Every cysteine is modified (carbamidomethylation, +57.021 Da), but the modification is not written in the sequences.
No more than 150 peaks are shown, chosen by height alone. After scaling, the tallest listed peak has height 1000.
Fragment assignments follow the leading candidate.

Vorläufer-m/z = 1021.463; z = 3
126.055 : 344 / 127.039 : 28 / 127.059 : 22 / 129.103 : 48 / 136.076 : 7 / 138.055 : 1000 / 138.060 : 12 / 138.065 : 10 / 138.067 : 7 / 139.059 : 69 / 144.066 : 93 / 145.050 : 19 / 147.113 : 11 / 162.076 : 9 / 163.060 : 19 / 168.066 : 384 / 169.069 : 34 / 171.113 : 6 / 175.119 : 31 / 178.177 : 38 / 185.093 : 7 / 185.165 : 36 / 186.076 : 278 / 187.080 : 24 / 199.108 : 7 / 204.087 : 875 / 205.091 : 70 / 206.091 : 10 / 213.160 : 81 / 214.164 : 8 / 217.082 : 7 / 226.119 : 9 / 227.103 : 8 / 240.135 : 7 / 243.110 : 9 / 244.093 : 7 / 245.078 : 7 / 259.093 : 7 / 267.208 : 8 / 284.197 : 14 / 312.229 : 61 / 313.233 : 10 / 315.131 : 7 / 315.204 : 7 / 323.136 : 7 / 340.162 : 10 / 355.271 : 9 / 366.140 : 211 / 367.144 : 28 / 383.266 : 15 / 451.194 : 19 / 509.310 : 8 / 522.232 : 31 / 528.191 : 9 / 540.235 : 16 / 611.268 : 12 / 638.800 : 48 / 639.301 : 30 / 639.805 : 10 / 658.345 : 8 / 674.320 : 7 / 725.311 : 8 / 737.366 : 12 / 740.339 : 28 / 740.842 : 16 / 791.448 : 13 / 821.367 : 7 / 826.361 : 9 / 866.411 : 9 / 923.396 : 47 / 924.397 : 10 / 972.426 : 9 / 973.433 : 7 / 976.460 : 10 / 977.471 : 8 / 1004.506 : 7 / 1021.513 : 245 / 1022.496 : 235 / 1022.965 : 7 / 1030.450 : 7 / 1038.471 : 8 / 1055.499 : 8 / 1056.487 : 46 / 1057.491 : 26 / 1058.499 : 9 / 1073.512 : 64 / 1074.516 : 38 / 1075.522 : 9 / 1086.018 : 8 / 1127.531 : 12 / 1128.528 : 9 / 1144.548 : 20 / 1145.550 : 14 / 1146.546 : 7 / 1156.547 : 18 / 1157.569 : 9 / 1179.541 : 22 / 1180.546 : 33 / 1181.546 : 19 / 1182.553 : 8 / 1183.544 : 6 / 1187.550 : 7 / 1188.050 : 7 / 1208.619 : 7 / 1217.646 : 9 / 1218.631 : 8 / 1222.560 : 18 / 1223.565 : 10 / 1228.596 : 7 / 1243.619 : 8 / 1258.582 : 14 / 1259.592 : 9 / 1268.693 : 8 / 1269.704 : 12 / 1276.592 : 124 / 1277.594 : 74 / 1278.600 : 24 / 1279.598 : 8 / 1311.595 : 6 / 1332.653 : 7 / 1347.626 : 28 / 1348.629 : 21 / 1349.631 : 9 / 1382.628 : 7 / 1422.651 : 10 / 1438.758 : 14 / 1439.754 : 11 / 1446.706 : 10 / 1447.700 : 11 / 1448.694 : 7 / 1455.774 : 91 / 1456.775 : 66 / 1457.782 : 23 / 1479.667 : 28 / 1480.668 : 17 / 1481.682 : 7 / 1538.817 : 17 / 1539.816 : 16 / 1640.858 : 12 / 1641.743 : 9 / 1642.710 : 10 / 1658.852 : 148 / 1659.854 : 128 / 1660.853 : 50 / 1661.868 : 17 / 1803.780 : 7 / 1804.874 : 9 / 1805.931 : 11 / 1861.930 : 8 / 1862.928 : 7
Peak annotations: HexNAc fragment (138.055), HexNAc (204.087), HexNAc-2H2O (168.066), HexNAc-H2O (186.076), HexHexNAc (366.140), Y1 (1658.852), Y1 iso1 (1659.854), HexNAc fragment (144.066), Y0 (1455.774), b2 (213.160), HexNAc iso1 (205.091), Y0 iso1 (1456.775), y10 (1073.512), b3 (312.229), Y1 iso2 (1660.853), y1-18 (129.103), y10-17 (1056.487), y10 iso1 (1074.516), a2 (185.165), HexNAc-2H2O iso1 (169.069), HexHexNAc iso1 (367.144), y10-17 iso1 (1057.491), HexNAc-H2O iso1 (187.080), Y0 iso2 (1457.782), y11 (1144.548), Y1 iso3 (1661.868), int. PPSEE (540.235), b4 (383.266), int. LVA (284.197), y11 iso1 (1145.550), y11-17 (1127.531), int. PPSEEA (611.268), y1 (147.113), y9 (976.460), b3 iso1 (313.233), a4 (355.271), y11-17 iso1 (1128.528), y10 iso2 (1075.522), y10-17 iso2 (1058.499), b2 iso1 (214.164), y9 iso1 (977.471), int. PS (185.093), int. EAN (315.131), int. SE (217.082), int. EE (259.093), y11 iso2 (1146.546), int. VA (171.113)
Assignment: VLVAPPSEEANTTK with an N-glycan of about 1607 Da, composition not settled - 0.90
Observed mass: 3061.367 Da

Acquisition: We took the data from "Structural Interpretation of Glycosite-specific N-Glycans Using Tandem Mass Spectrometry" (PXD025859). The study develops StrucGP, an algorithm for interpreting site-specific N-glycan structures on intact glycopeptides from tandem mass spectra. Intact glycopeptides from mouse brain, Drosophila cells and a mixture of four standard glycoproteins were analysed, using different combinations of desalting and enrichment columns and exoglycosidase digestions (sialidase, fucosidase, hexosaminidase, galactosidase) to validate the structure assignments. Sample conditions: organism: Mus musculus; material: brain; treatment: sialidase. The sample was digested using trypsin. Fragment spectra were generated by HCD and measured on Orbitrap Fusion Lumos.